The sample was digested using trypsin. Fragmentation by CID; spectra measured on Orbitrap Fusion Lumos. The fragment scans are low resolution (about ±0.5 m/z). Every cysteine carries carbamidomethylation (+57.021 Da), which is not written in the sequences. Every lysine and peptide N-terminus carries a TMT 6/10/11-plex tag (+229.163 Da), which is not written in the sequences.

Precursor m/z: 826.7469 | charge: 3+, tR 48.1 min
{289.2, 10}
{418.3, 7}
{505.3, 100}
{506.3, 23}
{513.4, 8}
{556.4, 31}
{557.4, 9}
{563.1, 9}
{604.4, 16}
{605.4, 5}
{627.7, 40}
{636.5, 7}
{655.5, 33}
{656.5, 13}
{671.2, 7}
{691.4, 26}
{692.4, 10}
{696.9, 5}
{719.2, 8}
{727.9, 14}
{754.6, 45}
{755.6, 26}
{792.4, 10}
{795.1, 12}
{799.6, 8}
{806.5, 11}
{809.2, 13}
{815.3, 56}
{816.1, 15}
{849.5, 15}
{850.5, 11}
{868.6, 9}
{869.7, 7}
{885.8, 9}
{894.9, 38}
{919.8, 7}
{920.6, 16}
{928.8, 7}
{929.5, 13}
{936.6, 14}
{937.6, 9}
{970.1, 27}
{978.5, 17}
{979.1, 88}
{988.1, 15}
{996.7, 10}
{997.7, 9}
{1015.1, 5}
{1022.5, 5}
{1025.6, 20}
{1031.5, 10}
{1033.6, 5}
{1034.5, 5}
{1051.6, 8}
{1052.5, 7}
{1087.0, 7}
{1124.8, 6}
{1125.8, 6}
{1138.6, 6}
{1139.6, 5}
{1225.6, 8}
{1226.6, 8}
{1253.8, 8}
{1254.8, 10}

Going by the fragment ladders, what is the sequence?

Precursor: m/z 826.7469; charge: 3+; neutral mass: 2477.219 Da.

y series, reading in from the C-terminus, initial value water plus a proton (19.018):
y2 289.2: +270.2 = a gap (could be N + R, in either order)
y3 418.3: +129.1 = E
y4 505.3: +87.0 = S
y5 604.4: +99.1 = V
y6 691.4: +87.0 = S
y7 792.4: +101.0 = T
y8 849.5: +57.1 = G
y9 936.6: +87.1 = S
y10 1051.6: +115.0 = D
y11 1138.6: +87.0 = S
y12 1225.6: +87.0 = S
Interval from the last y ion to the full peptide (MH+): 1252.6 = an unresolved gap

The b-ion series, read from the N-terminus, with a start of 1.007 (one proton):
b? 556.4: +555.4 = possibly Y + Y, after taking off the terminal +229.16
b? 655.5: +99.1 = V
b? 754.6: +99.1 = V
b? 868.6: +114.0 = N
b? 996.7: +128.1 = Q
b? 1124.8: +128.1 = Q
b? 1253.8: +129.0 = E

Combined: [gap 555.4]VVNQQESSDSGTSVSE[gap 270.2]. These steps give only the mass of each gap.

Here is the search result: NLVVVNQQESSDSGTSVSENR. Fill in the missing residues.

Gap 555.4 -> (tmt)-NLV (555.358)
Gap 270.2 -> NR (270.144)
Its calculated mass is 2477.220 Da, and the precursor gives 2477.219.

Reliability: 99%
Fragment ions:
m/z 289.2: y2
m/z 418.3: y3
m/z 505.3: y4
m/z 604.4: y5
m/z 691.4: y6
m/z 792.4: y7
m/z 849.5: y8
m/z 936.6: y9
m/z 1051.6: y10
m/z 1138.6: y11
m/z 1225.6: y12
m/z 556.4: b3
m/z 655.5: b4
m/z 754.6: b5
m/z 868.6: b6
m/z 996.7: b7
m/z 1124.8: b8
m/z 1253.8: b9
m/z 627.7: b9 2+
m/z 671.2: b10 2+
m/z 815.3: b13 2+
m/z 894.9: b15 2+
m/z 1031.5: b18 2+
m/z 1034.5: y10-NH3
m/z 506.3: y4 13C
m/z 557.4: b3 13C
m/z 605.4: y5 13C
m/z 656.5: b4 13C
m/z 692.4: y6 13C
m/z 755.6: b5 13C
m/z 850.5: y8 13C
m/z 937.6: y9 13C
m/z 1139.6: y11 13C
m/z 1226.6: y12 13C